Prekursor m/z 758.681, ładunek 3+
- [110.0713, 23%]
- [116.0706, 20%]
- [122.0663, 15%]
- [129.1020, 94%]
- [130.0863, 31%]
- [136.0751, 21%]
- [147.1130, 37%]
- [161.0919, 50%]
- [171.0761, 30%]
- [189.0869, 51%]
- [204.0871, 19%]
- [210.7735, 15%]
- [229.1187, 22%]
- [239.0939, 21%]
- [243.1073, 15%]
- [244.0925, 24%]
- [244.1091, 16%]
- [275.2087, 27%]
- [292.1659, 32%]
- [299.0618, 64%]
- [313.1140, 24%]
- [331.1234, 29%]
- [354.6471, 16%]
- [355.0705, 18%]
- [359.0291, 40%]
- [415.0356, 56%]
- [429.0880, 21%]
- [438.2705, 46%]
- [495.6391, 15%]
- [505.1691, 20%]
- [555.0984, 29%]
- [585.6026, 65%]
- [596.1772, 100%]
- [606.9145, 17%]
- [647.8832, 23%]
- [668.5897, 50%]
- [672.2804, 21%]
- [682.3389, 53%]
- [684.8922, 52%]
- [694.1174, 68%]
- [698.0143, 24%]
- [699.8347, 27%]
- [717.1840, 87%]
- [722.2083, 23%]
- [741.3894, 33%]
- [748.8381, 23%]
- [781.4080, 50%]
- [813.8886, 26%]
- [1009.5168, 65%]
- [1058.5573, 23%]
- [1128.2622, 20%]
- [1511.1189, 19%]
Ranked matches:
1. TSQNSELN[+0.9840]NM[+15.9949]QDLVEDYKK isolated at M+1 (prob. 75%)
2. TSQN[+0.9840]SELN[+0.9840]NM[+15.9949]QDLVEDYKK (prob. 5%)
3. TSQ[+0.9840]NSELN[+0.9840]NM[+15.9949]QDLVEDYKK (prob. 5%)
Protein match: Keratin, type II cytoskeletal 2 epidermal (KRT2, P35908)
Precursor neutral mass: 2273.021 Da (M+1 peak)
Peak annotations for the first candidate: y1-H2O 129.1020 | y1-NH3 130.0863 | imm. Y 136.0751 | y1 147.1130 | a2 161.0919 | b2-H2O 171.0761 | b2 189.0869 | y2 275.2087 | internal NSE-H2O 313.1140 | internal NSE 331.1234 | y3 438.2705 | internal N[+0.9840]NM[+15.9949]Q 505.1691 | y5 682.3389 | y11++ 699.8347 | y12-NH3++ 748.8381 | y6 781.4080 | y13++ 813.8886 | y8 1009.5168

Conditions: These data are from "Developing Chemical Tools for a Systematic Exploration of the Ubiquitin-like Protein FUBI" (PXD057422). Sample: Homo sapiens. Sample details: strain: HEK293T; material: cell lysate pulldown; extract: neutravidin affinity pulldown. Enzymatic digestion was performed using trypsin. MS instrument: Orbitrap Exploris 480. The software merged each recognised isotope cluster into one peak at charge 1.